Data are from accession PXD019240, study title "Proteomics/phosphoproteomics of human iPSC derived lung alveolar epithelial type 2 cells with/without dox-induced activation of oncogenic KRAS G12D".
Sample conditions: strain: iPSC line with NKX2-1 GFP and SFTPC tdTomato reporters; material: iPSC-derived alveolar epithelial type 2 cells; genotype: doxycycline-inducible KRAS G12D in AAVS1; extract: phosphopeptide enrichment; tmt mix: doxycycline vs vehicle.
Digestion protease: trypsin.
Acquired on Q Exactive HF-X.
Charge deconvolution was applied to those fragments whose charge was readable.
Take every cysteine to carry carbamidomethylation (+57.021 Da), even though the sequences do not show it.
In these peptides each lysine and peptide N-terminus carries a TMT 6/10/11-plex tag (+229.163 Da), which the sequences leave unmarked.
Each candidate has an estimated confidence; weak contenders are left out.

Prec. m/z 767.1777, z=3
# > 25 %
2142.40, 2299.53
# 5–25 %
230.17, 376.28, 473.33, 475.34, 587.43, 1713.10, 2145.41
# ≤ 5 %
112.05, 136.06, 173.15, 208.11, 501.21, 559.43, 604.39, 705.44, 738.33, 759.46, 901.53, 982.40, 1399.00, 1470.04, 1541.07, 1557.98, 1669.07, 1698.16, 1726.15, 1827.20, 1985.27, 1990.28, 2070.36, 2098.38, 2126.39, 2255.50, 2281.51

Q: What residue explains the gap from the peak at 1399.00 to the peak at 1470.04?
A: With a residue mass of 71.04, alanine (A) matches the gap of 71.04.

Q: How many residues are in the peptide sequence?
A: Length: 12 residues.

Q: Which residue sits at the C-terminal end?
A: It is lysine (K).

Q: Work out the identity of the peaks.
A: {"2299.53": "precursor+", "1713.10": "y11+", "230.17": "cleaved tag", "376.28": "y1+", "473.33": "y2+", "587.43": "b1+", "1827.20": "b10+", "1470.04": "b5+", "1726.15": "b9+", "1541.07": "b6+", "559.43": "a1+", "1399.00": "b4+", "759.46": "y6+", "1698.16": "a9+", "901.53": "y8+"}

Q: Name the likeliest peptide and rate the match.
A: KPKKAAGGATPK (99%)

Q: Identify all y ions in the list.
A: y1, y2, y6, y8 and y11.

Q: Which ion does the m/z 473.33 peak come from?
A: m/z 473.33 = y2+; the last 2 residues (PK), charge 1+.